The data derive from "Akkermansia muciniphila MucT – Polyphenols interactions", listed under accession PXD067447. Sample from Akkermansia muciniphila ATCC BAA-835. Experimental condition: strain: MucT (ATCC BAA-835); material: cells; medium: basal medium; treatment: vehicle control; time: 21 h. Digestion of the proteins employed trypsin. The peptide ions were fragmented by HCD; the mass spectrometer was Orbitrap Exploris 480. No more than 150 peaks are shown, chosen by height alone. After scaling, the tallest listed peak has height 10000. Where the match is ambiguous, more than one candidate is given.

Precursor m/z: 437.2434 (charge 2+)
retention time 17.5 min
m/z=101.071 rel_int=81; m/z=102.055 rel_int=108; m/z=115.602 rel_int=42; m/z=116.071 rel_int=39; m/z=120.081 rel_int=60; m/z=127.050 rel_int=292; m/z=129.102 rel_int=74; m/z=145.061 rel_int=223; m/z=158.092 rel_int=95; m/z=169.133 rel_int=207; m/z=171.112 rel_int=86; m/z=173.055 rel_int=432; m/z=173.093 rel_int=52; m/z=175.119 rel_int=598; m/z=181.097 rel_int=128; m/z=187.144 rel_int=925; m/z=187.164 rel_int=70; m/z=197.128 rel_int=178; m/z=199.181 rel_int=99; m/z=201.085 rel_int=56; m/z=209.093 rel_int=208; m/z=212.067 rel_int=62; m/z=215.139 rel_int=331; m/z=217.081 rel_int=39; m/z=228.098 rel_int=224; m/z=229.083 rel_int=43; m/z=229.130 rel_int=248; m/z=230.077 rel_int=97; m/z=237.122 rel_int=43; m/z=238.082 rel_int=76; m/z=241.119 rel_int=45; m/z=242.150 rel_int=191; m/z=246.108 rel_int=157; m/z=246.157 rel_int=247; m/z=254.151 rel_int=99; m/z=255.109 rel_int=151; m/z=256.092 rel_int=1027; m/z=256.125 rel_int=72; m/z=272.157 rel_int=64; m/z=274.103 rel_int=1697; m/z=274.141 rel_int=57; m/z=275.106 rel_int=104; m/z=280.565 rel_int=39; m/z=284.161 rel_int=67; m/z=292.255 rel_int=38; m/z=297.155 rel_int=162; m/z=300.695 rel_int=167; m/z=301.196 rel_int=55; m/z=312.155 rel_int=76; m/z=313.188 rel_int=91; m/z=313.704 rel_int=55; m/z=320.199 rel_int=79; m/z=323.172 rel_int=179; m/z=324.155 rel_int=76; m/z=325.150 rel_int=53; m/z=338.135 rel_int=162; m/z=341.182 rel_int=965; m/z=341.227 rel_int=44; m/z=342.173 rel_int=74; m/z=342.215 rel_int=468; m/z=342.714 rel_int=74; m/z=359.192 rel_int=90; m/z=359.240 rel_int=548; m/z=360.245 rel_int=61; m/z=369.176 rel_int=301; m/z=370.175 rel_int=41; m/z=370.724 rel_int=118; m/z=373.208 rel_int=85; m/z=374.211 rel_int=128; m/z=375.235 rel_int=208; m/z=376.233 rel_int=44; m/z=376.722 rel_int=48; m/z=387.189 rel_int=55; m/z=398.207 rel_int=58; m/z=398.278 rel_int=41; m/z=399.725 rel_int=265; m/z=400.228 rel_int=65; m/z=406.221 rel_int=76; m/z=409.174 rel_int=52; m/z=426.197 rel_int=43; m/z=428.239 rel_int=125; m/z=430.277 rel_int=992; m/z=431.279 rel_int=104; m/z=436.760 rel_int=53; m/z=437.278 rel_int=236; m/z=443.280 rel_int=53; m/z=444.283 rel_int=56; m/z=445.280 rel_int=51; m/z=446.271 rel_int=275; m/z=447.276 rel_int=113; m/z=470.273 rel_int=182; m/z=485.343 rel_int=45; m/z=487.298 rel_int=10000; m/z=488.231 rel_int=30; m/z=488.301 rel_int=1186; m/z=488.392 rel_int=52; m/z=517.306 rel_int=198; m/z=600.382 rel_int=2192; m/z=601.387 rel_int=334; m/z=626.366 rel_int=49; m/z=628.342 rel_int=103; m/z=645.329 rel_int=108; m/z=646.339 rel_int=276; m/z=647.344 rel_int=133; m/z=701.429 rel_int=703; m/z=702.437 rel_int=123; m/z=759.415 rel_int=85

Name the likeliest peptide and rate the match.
{"GDTLGAIAR": "99%"}

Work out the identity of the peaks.
a2: 145.061
y1-NH3: 158.092
internal-LG: 171.112
b2: 173.055
y1: 175.119
internal-TL-CO: 187.144
internal-TL-H2O: 197.128
internal-TL: 215.139
internal-DT: 217.081
y2-NH3: 229.130
internal-LGA: 242.150
a3: 246.108
y2: 246.157
b3-H2O: 256.092
b3: 274.103
b3+i: 275.106
y6^2: 300.695
y6^2+i: 301.196
internal-GAIA: 313.188
y3-H2O: 341.227
y3-NH3: 342.215
a4: 359.192
y3: 359.240
y3+i: 360.245
b4-H2O: 369.176
b4: 387.189
y8-H2O^2: 399.725
y8-H2O^2+i: 400.228
b5-H2O: 426.197
parent-H2O^2: 428.239
y4: 430.277
y4+i: 431.279
y5-NH3: 470.273
y5: 487.298
y5+i: 488.301
y6: 600.382
y6+i: 601.387
y7: 701.429
y7+i: 702.437